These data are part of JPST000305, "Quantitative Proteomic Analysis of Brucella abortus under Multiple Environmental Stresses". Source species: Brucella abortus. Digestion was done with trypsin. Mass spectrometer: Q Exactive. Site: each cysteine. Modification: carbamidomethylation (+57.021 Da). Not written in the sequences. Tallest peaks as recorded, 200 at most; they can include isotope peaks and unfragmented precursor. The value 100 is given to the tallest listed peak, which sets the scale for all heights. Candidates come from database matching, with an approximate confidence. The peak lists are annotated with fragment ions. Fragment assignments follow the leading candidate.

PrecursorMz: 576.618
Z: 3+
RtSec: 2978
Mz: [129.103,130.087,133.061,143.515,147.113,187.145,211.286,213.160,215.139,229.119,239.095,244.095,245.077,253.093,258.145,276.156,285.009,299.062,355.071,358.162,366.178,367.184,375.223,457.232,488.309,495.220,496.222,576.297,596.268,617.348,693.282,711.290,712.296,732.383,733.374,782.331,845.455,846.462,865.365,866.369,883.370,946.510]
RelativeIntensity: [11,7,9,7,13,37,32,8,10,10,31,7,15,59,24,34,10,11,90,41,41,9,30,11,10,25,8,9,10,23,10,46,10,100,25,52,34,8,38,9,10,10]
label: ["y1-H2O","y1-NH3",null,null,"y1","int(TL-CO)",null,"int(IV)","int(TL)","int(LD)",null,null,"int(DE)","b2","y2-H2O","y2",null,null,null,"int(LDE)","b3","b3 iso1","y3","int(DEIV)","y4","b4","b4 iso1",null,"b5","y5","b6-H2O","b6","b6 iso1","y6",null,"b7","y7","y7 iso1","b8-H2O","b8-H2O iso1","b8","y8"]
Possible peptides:
#1 DHLETDATLDEIVEK [0.99]
Modifications: none
Formula: C73H118N18O30
Bond coverage: 13 of 14
Protein: Phenylalanine--tRNA ligase beta subunit (pheT, Q57AD9)
Position in protein: 10-24